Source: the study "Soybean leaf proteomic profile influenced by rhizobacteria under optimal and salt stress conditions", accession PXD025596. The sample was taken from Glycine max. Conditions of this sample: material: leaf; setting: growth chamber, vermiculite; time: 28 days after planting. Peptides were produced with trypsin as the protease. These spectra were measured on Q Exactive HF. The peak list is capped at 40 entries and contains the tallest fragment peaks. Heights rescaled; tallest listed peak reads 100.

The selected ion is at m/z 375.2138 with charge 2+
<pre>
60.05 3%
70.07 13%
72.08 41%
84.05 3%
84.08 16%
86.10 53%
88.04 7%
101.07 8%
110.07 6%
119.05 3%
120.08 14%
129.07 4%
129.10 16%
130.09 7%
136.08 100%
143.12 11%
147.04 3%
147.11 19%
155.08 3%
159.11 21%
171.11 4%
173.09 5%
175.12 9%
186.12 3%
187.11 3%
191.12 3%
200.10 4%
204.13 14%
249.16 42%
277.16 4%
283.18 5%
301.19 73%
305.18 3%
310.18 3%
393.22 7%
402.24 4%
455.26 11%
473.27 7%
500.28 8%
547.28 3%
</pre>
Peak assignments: 147.11: y1 +K; 204.13: y2 +G; 301.19: y3 +P; 402.24: y4 +T; 473.27: y5 +A; 277.16: b2 +YI; 129.10: y1-H2O; 130.09: y1-NH3; 186.12: y2-H2O; 187.11: y2-NH3; 283.18: y3-H2O; 455.26: y5-H2O; 249.16: a2; 155.08: PG internal; 173.09: AT internal; 70.07: immonium P; 84.08: immonium K-NH3; 86.10: immonium L/I; 136.08: immonium Y
Candidates, best first:
1) YIATPGK | firm
PTMs: none
Elemental formula: C35H56N8O10
Calculated monoisotopic mass: 748.4119 Da
Error: +1.5 ppm
Intensity explained: 70%
Cleavages seen: 5 of 6
Neutral mass: 748.413 Da